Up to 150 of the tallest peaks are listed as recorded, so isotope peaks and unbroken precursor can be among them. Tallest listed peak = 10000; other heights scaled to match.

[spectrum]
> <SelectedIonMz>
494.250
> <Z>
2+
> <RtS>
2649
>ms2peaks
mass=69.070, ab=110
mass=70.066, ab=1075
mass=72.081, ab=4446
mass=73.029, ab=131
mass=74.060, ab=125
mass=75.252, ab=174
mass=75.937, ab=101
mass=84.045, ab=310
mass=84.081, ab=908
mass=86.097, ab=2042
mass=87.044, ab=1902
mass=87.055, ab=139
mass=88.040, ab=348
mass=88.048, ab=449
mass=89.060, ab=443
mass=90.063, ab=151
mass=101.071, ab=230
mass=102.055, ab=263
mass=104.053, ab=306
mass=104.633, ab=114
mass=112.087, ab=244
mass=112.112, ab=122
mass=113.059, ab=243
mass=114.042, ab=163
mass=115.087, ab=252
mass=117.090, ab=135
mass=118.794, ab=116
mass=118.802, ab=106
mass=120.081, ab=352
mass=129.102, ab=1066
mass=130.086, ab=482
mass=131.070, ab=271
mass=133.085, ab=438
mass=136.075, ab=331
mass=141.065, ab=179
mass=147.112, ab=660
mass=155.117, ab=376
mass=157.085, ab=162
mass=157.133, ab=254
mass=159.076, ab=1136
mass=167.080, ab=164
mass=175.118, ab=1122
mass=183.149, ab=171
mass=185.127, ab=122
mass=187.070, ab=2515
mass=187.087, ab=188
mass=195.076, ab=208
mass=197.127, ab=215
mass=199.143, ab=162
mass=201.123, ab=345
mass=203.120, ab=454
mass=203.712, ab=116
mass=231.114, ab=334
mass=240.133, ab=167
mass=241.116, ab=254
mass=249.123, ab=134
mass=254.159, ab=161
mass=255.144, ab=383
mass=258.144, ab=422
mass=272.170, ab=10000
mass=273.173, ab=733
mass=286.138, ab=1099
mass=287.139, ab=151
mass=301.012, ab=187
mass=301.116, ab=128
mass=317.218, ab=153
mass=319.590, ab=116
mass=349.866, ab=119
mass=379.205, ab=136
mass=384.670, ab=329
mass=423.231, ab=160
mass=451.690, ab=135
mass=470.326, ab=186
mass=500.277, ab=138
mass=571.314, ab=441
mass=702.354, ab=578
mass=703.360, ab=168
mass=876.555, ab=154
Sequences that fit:
1) DAVMALDPR (prob. 99%)
Mods: none; Monoisotopic mass: 986.4855 Da; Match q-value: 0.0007; From protein: Citrate transporter-like domain-containing protein (NITMOv2_2433, A0A0K2GD10); Location: 210-218; Organism: Nitrospira moscoviensis
Fragment ions:
70.066  imm(P)
72.081  imm(V)
86.097  imm(L/I)
88.040  a1+
104.053  imm(M)
112.087  imm(R-NH3)
157.133  int(AL-CO)
159.076  a2+
175.118  y1+
185.127  int(AL)
187.070  b2+
203.120  int(VM-CO)
231.114  int(VM)
254.159  y2-H2O+
255.144  y2-NH3+
258.144  a3+
272.170  y2+
273.173  y2+ 13C
286.138  b3+
287.139  b3+ 13C
500.277  y4+
571.314  y5+
702.354  y6+
703.360  y6+ 13C

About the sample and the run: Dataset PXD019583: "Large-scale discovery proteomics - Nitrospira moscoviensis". The origin of the sample is Nitrospira moscoviensis. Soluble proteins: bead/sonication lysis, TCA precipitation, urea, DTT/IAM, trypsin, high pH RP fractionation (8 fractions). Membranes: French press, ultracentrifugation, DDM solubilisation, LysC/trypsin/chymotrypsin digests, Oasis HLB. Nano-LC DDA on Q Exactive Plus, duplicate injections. Sample details: run type: fraction series; strain: M-1; genome: NZ_CP011801.1; material: cells; medium: NOB mineral salts medium with nitrite; setting: membrane bioreactor, steady state; extract: soluble protein fraction, high pH reversed-phase fractionated; fraction: high pH fraction 2. The protease used was trypsin.